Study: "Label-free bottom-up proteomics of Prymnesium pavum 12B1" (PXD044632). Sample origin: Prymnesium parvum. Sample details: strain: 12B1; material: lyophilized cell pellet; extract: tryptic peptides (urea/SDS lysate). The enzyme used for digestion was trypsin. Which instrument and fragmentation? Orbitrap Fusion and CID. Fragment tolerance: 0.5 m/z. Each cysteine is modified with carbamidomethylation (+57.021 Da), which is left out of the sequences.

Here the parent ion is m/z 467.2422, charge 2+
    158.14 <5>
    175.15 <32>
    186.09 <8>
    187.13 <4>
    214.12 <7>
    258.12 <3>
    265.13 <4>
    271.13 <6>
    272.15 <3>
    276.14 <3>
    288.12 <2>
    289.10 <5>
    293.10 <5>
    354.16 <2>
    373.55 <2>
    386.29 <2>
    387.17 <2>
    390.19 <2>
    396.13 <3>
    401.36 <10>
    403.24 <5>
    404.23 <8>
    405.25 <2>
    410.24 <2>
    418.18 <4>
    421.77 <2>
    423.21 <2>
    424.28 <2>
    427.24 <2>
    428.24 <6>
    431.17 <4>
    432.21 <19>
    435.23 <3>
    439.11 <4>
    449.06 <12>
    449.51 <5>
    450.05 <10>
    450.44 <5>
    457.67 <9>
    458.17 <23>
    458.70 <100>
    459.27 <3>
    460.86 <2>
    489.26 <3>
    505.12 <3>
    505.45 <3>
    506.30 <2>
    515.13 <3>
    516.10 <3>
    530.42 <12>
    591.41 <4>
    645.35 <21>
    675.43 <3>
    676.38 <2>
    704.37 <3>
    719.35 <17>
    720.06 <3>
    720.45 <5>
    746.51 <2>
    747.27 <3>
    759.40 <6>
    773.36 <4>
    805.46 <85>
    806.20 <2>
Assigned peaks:
- 175.15: y(1)
- 401.36: y(3)
- 530.42: y(4)
- 645.35: y(5)
- 805.46: y(6)
- 289.10: b(2)
- 404.23: b(3)
- 759.40: b(6)
- 158.14: y(1)-NH3
- 386.29: b(3)-H2O
- 458.70: prec-H2O++
- 405.25: b(3) M+1
Matches:
1. KCDELLR, almost certain
Formula: C38H68N12O13S | Monoisotopic mass: 932.4750 Da | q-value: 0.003 | Taxon: Prymnesium parvum